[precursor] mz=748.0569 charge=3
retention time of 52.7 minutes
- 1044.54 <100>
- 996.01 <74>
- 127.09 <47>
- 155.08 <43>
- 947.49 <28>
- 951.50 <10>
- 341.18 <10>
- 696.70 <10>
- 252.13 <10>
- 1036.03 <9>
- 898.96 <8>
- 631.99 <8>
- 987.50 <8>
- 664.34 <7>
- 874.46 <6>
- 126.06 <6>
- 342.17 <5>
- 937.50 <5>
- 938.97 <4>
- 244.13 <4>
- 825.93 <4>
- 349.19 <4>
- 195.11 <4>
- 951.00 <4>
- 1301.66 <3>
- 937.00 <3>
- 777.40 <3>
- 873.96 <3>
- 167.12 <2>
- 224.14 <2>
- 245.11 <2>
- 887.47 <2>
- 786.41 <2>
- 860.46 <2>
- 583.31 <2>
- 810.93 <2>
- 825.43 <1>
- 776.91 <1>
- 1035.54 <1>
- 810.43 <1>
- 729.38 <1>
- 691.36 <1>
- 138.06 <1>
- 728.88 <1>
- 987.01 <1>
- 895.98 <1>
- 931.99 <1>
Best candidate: GPPPPPQGGRPPRPAQ(+0.98)GQQPPQ (low, 40%); alternatively GPPPPPQGGRPPRPAQGQ(+0.98)QPPQ (very low, 35%); alternatively GPPPPPQGGRPPRPAQGQQPPQ(+0.98) (very low, 10%)
Positional isomers that this scan does not fully resolve.
Protein match: Basic salivary proline-rich protein 4 (PRB4, P10163); Residues: 289-310
Peaks accounted for under the best match: a2+ = 127.09, b2+ = 155.08, int(PP-CO) = 167.12, int(PP) = 195.11, a3+ = 224.14, y2+ = 244.13, b3+ = 252.13, y3+ = 341.18, b4+ = 349.19, y19+++ = 664.34, y20+++ = 696.70, y13++ = 729.38, y15++ = 786.41, b18++ = 887.47, y17++ = 898.96, y18-NH3++ = 938.97, y18++ = 947.49, b19++ = 951.50, y19-NH3++ = 987.50, y19++ = 996.01, y20-NH3++ = 1036.03, y20++ = 1044.54, y12+ = 1301.66

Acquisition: The biological material was derived from Homo sapiens. The sample: material: stimulated saliva; extract: LysC and trypsin digest; method: nano-LC C18 reversed phase, Q Exactive HF, top12 DDA HCD. How were the ions fragmented? By HCD.